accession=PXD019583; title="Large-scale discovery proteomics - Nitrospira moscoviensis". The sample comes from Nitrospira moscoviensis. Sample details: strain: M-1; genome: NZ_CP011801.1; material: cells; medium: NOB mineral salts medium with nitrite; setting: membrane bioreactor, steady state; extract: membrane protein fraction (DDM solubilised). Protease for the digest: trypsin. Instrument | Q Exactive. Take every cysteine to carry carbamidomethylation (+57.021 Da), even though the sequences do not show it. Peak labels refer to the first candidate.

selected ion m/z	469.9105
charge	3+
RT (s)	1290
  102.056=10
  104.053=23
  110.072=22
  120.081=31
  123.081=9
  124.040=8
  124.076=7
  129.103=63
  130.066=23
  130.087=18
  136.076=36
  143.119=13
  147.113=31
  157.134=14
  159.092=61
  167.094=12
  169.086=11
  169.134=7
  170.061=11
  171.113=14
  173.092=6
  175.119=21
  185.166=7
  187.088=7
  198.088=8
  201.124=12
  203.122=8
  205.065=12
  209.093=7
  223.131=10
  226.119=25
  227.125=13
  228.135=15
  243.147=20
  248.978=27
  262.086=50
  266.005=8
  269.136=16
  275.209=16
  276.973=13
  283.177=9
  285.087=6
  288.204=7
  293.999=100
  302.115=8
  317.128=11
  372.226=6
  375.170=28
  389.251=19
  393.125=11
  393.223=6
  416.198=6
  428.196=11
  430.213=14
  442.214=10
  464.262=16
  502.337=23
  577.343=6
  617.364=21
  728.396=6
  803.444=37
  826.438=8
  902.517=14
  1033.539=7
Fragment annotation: y1 (147.113), y2 (275.209), y3 (389.251), y4 (502.337), y5 (617.364), y6 (803.444), y7 (902.517), b2 (171.113), b3 (228.135), b4 (375.170), y1-H2O (129.103), y1-NH3 (130.087), y3-NH3 (372.226), y6-H2O^2 (393.223), b5-CH4SO (442.214), a2 (143.119), internal GGM(ox) (262.086), internal GGM(ox)M (393.125), imm(M) (104.053), imm(W) (159.092)
Top candidate: LGGM(ox)MVWDLNKK
Conf.: 90%
Next best: LGGMM(ox)VWDLNKK (5%)
Mods: oxidation on M4; Elemental formula: C62H102N16O17S2; Intensity explained: 43%; Backbone bonds with an ion: 10 of 11; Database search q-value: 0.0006; Measured neutral mass: 1406.710 Da; Order not shown by the fragments: L1-G2